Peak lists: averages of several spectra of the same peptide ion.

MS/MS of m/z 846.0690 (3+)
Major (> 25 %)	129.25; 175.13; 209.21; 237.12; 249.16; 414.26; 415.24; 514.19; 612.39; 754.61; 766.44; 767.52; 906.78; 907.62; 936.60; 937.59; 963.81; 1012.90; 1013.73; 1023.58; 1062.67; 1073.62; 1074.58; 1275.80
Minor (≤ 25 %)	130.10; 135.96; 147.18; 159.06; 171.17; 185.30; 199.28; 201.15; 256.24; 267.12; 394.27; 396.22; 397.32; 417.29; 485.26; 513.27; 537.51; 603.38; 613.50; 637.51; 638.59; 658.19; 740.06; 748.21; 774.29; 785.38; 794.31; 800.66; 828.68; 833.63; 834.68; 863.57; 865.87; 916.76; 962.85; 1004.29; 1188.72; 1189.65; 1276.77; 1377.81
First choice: FEHVVLSC(cam)STTSDHGIYWIER (prob. 0.99)
Modified residues: carbamidomethylation on C8; Formula: C113H166N30O35S; Calculated mass: 2535.1853 Da; Bonds covered: 12 of 20; Order not fixed by the main ion series: F1-H3, S7-T11, G15-I16, I19-E20
Ions assigned: 159.06 [Imm-W]; 175.13 [y1]; 209.21 [y3 2+]; 249.16 [a2]; 396.22 [b3-H2O]; 414.26 [b3]; 415.24 [b3 M+1]; 417.29 [y3]; 513.27 [b4]; 537.51 [y8 2+]; 603.38 [y4]; 612.39 [b5]; 766.44 [y5]; 906.78 [y15 2+]; 936.60 [y7]; 937.59 [y7 M+1]; 1012.90 [y17 2+]; 1073.62 [y8]; 1188.72 [y9]; 1275.80 [y10]; 1276.77 [y10 M+1]

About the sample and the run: The sample is from Zea mays. These are HCD spectra. Fragment tolerance: 0.5 m/z.